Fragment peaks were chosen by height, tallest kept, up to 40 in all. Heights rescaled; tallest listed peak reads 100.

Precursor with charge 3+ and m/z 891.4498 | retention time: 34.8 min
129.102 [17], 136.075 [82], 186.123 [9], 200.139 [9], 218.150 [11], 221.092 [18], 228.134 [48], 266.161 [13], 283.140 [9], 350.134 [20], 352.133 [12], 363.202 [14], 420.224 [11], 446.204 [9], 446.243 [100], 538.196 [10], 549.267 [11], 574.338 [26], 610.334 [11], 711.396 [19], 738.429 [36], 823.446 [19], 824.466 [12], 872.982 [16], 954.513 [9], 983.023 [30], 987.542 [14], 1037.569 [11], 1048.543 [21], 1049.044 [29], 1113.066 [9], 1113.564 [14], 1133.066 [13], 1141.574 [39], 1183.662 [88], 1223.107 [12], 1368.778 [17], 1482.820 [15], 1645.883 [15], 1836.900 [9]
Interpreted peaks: y1-18 = 129.10; immonium Y = 136.08; int(GK) = 186.12; a3 = 200.14; y2 = 218.15; int(YG) = 221.09; b3 = 228.13; int(HK) = 266.16; int(YGE) = 350.13; int(MGY) = 352.13; y4 = 446.24; y5 = 574.34; int(PVYLH) = 610.33; y6 = 711.40; int(PVYLHK) = 738.43; y14^2 = 823.45; y15^2 = 872.98; y16^2 = 954.51; y17^2 = 983.02; y8 = 987.54; y18^2 = 1048.54; y18^2+i = 1049.04; y19^2 = 1113.07; y19^2+i = 1113.56; y20-17^2 = 1133.07; y20^2 = 1141.57; y10 = 1183.66; y21^2 = 1223.11; y12 = 1368.78; y13 = 1482.82; y14 = 1645.88
Top hit: GGIYGEMGYVYNGKPVYLHKPMAK
Chance of being right: 50%
Alternatives: GGLYGEMGYVYNGKPVYLHKPMAK (50%)
Observed mass: 2671.328 Da

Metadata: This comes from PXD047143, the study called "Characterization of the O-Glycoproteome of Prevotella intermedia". Sample source (organism): Prevotella intermedia ATCC 25611 = DSM 20706. Conditions of this sample: strain: ATCC 25611. Enzyme used for proteolysis: trypsin. MS/MS acquired on Orbitrap Fusion Lumos.